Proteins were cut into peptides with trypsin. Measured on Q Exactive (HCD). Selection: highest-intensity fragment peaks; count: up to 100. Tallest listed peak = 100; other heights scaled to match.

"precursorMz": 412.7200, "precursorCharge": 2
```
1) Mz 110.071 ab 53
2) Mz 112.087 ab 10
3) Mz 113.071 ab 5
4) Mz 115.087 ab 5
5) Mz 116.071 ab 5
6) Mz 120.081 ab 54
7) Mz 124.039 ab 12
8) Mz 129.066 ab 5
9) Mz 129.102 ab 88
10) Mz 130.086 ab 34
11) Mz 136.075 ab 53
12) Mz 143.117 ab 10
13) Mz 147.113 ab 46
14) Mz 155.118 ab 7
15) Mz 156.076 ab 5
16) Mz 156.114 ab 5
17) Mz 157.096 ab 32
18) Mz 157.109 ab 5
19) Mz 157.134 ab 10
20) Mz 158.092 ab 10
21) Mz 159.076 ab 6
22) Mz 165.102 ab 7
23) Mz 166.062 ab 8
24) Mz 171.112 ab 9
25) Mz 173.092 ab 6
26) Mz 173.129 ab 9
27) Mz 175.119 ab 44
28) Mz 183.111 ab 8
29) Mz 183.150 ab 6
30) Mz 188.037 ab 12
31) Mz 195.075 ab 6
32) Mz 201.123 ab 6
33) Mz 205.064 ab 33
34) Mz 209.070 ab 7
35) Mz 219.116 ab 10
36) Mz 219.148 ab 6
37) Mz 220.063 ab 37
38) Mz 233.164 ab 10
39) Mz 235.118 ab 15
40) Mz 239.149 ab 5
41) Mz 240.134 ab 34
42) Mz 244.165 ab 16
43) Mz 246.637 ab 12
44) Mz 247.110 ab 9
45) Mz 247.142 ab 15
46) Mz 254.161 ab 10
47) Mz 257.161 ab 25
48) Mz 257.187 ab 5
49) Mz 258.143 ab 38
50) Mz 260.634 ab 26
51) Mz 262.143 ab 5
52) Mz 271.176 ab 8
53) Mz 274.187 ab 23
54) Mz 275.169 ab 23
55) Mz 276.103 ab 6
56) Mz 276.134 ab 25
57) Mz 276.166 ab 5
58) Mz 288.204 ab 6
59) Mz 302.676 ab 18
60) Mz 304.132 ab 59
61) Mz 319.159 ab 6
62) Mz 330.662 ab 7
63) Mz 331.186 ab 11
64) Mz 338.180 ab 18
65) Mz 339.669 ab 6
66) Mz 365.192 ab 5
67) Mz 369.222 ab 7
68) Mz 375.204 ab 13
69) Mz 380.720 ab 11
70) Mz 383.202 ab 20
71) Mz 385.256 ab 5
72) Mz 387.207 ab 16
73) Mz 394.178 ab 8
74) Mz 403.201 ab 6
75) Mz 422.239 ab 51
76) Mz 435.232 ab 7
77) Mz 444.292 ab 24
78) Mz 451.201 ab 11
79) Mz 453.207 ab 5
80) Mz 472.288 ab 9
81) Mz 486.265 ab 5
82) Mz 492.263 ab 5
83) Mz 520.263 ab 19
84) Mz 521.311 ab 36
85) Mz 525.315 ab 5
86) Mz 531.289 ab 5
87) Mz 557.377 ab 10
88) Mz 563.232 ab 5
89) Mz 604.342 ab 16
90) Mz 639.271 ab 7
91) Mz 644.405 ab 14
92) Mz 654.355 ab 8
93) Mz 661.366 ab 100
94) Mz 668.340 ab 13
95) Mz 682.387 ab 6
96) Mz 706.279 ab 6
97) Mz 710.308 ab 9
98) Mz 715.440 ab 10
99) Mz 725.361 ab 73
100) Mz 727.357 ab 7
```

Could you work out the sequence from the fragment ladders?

With a charge of 2+, the precursor at m/z 412.7200 amounts to 823.425 Da as a neutral molecule.

Reading from the C-terminal end, the y series starts at water plus a proton (19.018):
y1 147.113: +128.095 = K
y2 275.169: +128.056 = Q
y3 422.239: +147.070 = F
y4 521.311: +99.072 = V
y5 668.340: +147.029 = M(+15.99)
y6 725.361: +57.021 = G
Beyond the last y ion, up to the whole peptide (MH+): 99.07 = V

b ladder, starting at 1.007 for a proton, read from the N-terminus:
b(n) 157.096: +156.089 = maybe R, or G + V; order not shown
b(n) 304.132: +147.036 = M(+15.99)
b(n) 403.201: +99.069 = V
Last b -> MH+ - H2O (whole peptide): 403.22 = residues left unassigned

It matches VGM(ox)VFQK, which is 823.426 Da by calculation.

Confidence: almost certain
Interpreted peaks:
y1	147.11
y2	275.17
y3	422.24
y4	521.31
y5	668.34
y6	725.36
b2	157.10
b3	304.13
b4	403.20
y1-17	130.09
y2-18	257.16
y2-17	258.14
y5-64	604.34
y6-64	661.37
b3-64	240.13
a2	129.10
a3	276.13
a4	375.20
precursor-64^2	380.72
int. M(ox)VF	394.18
int. GM(ox)VF	451.20
immonium F	120.08